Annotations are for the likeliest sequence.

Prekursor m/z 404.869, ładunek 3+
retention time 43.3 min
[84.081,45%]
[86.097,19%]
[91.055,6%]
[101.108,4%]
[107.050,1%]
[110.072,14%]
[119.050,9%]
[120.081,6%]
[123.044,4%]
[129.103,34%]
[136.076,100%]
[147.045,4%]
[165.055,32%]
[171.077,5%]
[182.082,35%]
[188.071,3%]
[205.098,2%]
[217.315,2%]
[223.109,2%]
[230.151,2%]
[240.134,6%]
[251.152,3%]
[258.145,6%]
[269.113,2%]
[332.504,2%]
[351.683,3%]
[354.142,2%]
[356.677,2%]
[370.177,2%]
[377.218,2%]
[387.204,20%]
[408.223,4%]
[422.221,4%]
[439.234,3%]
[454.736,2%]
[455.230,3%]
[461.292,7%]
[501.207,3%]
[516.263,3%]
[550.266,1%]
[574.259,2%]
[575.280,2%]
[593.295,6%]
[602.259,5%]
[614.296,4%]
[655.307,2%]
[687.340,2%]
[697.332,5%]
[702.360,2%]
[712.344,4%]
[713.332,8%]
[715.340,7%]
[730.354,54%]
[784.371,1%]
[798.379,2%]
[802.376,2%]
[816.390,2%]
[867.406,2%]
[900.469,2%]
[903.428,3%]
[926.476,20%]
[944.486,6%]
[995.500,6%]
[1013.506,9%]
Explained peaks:
182.082: y1
269.113: y2
230.151: b2
377.218: b3
593.295: b5
730.354: b6
422.221: b7(2+)
944.486: b8
516.263: b9(2+)
575.280: b5-H2O
712.344: b6-H2O
713.332: b6-NH3
356.677: b6-H2O(2+)
926.476: b8-H2O
1013.506: b9-H2O
101.108: a1
702.360: a6
251.152: internal-HL
354.142: internal-SEH
439.234: internal-HLTS
501.207: internal-FSEH
84.081: imm. K-NH3
86.097: imm. L/I
110.072: imm. H
120.081: imm. F
136.076: imm. Y
Putative peptide: KTFSEHLTSY
Conf.: 0.99
Intensity explained: 63%

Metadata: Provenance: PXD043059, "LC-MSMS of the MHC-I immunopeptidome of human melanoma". Sample species: Homo sapiens. The sample: extract: MHC class I immunoprecipitated peptides. Sample preparation did not include digestion with a protease. Acquisition instrument: orbitrap.